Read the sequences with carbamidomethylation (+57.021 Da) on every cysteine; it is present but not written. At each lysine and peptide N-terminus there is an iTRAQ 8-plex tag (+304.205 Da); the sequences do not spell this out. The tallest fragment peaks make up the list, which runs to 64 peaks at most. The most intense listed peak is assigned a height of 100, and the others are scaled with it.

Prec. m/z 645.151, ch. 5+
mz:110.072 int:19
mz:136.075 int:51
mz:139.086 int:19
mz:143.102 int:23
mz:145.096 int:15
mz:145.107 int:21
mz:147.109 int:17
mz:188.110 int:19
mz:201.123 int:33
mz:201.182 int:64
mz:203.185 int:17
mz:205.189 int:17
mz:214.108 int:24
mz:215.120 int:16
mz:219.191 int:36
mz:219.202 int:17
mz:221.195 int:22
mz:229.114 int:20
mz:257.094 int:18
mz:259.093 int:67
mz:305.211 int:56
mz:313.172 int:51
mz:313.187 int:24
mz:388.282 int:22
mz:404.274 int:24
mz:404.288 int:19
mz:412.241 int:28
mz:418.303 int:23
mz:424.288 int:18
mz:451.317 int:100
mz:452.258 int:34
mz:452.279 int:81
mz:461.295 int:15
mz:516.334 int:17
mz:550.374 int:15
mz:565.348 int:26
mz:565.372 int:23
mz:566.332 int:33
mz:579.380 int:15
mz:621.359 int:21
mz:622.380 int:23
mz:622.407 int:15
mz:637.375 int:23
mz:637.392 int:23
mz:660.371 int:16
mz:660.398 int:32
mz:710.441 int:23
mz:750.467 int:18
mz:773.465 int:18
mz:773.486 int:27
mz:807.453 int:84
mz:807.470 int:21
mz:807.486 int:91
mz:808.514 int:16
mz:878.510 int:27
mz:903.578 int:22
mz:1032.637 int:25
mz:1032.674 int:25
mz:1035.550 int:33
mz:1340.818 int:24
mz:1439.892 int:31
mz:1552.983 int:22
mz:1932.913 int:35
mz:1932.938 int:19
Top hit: FLGGQLDLDADGYIVTKPGTTK
Confidence in the match: 0.90
PTMs: only the fixed ones
Elemental formula: C125[13C]21H237N34[15N]3O43
Bond coverage: 10 of 21
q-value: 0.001
Source protein: Thioredoxin reductase (Ahy_Scaffold1g107240, A0A444WV29)
Species: Arachis hypogaea
Order taken from the database: G4-Q5, L6-Y13, T16-K17, G19-T21
Explained peaks: y1 451.317, y4 710.441, y5 807.486, y7 1340.818, y8 1439.892, y9 1552.983, b1 452.279, b2 565.372, b3 622.380, b5 807.470, y11-NH3^2+ 878.510, a1 424.288, immonium Y 136.075, cleaved tag 305.211

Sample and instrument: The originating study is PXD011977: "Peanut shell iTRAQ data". Sample from Arachis hypogaea. Conditions of this sample: run type: fraction series; material: shell; extract: high-pH reversed-phase peptide fraction; itraq channels: mixed treatment conditions. Digestion of the proteins employed trypsin. The measurements were made on TripleTOF 5600.